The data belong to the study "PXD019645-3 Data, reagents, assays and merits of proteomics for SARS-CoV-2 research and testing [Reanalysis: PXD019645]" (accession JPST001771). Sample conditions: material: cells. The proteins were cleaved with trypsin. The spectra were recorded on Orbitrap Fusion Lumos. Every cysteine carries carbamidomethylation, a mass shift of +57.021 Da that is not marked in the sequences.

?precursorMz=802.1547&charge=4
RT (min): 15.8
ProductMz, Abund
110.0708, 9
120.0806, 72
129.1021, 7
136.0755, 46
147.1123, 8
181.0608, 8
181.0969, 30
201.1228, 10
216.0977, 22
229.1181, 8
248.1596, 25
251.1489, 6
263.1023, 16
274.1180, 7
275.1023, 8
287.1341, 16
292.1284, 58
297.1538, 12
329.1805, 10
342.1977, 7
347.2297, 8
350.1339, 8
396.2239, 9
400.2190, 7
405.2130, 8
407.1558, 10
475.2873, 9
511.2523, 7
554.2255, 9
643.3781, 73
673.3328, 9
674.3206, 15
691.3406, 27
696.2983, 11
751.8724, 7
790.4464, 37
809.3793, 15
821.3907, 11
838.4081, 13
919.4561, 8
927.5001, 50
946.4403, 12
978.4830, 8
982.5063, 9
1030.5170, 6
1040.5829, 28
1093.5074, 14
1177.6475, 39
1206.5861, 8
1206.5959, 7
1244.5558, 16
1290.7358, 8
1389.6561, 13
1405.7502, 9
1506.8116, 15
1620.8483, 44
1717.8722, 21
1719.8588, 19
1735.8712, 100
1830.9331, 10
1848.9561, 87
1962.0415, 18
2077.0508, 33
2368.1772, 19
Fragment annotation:
147.1123  y1
248.1596  y2
347.2297  y3
475.2873  y5
643.3781  y7
790.4464  y8
927.5001  y9
1040.5829  y10
1177.6475  y11
1290.7358  y12
1405.7502  y13
1506.8116  y14
1620.8483  y15
1735.8712  y16
1848.9561  y17
1962.0415  y18
2077.0508  y19
2368.1772  y22
292.1284  b2
405.2130  b3
691.3406  b6
838.4081  b7
1244.5558  b11
129.1021  y1-H2O
201.1228  y4-NH3++
1717.8722  y16-H2O
1830.9331  y17-H2O
1030.5170  y19-NH3++
274.1180  b2-H2O
275.1023  b2-NH3
673.3328  b6-H2O
674.3206  b6-NH3
821.3907  b7-NH3
216.0977  internal-TN
229.1181  internal-DL
251.1489  internal-IH
263.1023  internal-FD
287.1341  internal-TNA
297.1538  internal-PAGA
329.1805  internal-LTN
350.1339  internal-SFD
396.2239  internal-PAGAV
400.2190  internal-LTNA
407.1558  internal-GSFD
110.0708  Imm-H
120.0806  Imm-F
136.0755  Imm-Y
Peptide candidates:
  YQLTNAFGSFDLLDNTDIHLHFPAGAVTK, probability 99%
PTMs: none
Chemical formula: C147H217N37O44
Calculated monoisotopic mass: 3204.5880 Da
Error: +0.5 ppm
Matched intensity: 85%
Measured neutral mass: 3204.590 Da
Order not fixed by the main ion series: Y1-Q2, T4-A6, G8-F10, P23-A24, G25-A26